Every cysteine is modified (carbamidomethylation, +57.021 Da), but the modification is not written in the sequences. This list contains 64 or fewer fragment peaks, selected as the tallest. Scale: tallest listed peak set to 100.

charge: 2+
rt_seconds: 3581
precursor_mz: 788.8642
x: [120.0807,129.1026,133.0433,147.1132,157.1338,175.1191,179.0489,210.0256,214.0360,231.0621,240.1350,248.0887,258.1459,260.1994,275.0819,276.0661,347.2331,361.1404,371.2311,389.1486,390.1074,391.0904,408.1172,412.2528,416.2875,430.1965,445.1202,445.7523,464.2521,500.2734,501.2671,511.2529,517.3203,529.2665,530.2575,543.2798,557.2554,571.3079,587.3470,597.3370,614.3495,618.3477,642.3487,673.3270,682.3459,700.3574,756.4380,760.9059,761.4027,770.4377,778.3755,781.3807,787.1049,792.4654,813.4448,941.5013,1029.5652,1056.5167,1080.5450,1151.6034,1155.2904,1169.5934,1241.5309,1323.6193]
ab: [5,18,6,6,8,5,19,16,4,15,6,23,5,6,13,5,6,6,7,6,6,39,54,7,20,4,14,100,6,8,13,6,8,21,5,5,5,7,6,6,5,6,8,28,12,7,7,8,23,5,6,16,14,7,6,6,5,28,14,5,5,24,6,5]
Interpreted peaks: 248.0887 -> y2 +ND, 408.1172 -> y3 +C, 258.1459 -> b2 +EK, 371.2311 -> b3 +I, 500.2734 -> b4 +E, 571.3079 -> b5 +A, 700.3574 -> b6 +E, 813.4448 -> b7 +L, 941.5013 -> b8 +Q, 1056.5167 -> b9 +D, 1169.5934 -> b10 +I, 231.0621 -> y2-17, 390.1074 -> y3-18, 391.0904 -> y3-17, 240.1350 -> b2-18, 682.3459 -> b6-18, 1151.6034 -> b10-18, 389.1486 -> internal DIC, 133.0433 -> immonium C(cam)
Likeliest peptide: EKIEAELQDICND, probability 0.99
PTMs: only the fixed ones
Calculated monoisotopic mass: 1575.7087 Da
Error: +3.3 ppm
Share of listed intensity explained: 34%
Bonds covered: 10 of 12
Organism: Homo sapiens
Termini: one end was not made by the enzyme

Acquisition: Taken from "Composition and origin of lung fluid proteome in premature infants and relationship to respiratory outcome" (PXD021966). The material is from Homo sapiens. Sample conditions: material: tracheal aspirate; clinical group: intubated premature infant with lung injury. Digestion was done with trypsin. MS2 spectra: HCD, acquired on Q Exactive.